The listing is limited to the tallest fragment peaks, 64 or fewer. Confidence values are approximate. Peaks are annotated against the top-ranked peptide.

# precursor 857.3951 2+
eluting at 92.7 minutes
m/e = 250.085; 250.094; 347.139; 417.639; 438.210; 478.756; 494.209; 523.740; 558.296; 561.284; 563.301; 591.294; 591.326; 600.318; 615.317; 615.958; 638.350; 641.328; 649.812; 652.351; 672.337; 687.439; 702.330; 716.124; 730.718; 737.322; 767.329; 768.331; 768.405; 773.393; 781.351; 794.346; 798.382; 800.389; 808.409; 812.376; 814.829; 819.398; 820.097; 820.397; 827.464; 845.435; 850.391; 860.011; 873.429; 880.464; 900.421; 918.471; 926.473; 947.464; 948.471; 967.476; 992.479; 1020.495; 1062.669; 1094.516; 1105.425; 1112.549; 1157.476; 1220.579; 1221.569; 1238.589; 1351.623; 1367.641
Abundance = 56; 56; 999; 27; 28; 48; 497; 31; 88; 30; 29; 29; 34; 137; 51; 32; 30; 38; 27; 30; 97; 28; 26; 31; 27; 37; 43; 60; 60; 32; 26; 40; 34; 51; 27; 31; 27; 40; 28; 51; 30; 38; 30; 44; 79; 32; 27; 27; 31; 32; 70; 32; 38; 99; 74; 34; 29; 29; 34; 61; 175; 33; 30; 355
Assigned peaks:
mz,ion
250.09,y2 +GC(+71.04)
347.14,y3 +P
494.21,y4 +F
767.33,y6 +C(+71.04)V
558.30,b5
615.32,b6 +G
672.34,b7 +G
819.40,b8 +F
947.46,b9 +Q
1220.58,b11 +C(+71.04)V
1367.64,b12 +F
600.32,internal PIGGFQ
Rank 1: FAEPIGGFQC(+71.04)VFPGC(+71.04) 0.99
Mods: propionamide on C10 and propionamide on C15 | Calculated mass: 1712.7691 Da | Error: +3.8 ppm | Explained intensity: 54% | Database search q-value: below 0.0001 | Protein: Protein phosphatase methylesterase 1 (PPME1, Q9Y570) | Precursor neutral mass: 1712.776 Da

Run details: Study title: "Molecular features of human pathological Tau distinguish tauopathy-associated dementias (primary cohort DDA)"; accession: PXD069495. Organism of origin: Homo sapiens. Experimental condition: material: cerebral cortex; clinical group: Alzheimer disease; extract: sarkosyl-insoluble fraction. The protease here was trypsin. Measurements were performed with timsTOF Pro as the instrument.